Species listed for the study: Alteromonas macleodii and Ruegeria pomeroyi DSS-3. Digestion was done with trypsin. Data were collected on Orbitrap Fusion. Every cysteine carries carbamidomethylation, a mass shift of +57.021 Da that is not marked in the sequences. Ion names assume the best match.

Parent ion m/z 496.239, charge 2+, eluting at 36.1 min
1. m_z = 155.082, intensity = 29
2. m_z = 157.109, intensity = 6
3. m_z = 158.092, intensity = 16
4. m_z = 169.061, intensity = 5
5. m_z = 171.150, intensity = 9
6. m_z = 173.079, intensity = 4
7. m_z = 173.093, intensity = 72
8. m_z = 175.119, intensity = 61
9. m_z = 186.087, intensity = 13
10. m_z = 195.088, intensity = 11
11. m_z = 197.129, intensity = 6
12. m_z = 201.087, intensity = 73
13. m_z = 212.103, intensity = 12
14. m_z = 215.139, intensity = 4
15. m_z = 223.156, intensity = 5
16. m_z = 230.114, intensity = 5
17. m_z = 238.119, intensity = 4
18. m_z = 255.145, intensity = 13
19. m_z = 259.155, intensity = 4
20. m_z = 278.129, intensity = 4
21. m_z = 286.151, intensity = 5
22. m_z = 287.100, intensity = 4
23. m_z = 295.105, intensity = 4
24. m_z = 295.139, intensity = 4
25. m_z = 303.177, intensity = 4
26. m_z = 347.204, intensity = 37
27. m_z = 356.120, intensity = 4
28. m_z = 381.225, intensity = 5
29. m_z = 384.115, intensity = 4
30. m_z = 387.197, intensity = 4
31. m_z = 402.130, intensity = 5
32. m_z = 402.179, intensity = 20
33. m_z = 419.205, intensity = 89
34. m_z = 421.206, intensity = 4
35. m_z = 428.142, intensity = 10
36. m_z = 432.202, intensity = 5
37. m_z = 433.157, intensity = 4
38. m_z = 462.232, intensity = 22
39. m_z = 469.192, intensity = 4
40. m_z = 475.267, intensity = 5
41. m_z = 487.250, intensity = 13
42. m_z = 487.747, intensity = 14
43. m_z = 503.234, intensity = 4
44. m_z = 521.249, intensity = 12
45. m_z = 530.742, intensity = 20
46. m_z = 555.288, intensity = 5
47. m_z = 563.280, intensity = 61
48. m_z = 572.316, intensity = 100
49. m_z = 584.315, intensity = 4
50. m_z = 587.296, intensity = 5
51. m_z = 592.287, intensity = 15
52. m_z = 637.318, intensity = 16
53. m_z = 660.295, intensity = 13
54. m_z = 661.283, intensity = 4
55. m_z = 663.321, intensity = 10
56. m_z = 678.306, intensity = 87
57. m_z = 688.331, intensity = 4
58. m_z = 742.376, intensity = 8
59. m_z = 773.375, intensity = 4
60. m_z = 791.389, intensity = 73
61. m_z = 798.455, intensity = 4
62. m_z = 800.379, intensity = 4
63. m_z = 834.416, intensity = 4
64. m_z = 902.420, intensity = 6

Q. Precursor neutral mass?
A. 990.463 Da, where the mass equals 2 times (m/z − 1.00728).

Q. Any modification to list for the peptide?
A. None.

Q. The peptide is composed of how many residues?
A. It has 9 residues.

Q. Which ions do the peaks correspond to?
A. 175.119: y1 +R | 347.204: y3 +TA | 462.232: y4 +D | 563.280: y5 +T | 678.306: y6 +D | 791.389: y7 +I | 201.087: b2 +AE | 157.109: y1-H2O | 158.092: y1-NH3 | 660.295: y6-H2O | 661.283: y6-NH3 | 773.375: y7-H2O | 387.197: y7-H2O²⁺ | 902.420: y8-H2O | 173.093: a2 | 433.157: int(DTDT)

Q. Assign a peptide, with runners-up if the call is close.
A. AEIDTDTAR (prob. 99%)
Apparently also in the isolation window: RFDPATQR (2+), giving 303.177: y2 | 419.205: b3 | 475.267: y4 | 572.316: y5 | 587.296: b5 | 834.416: y7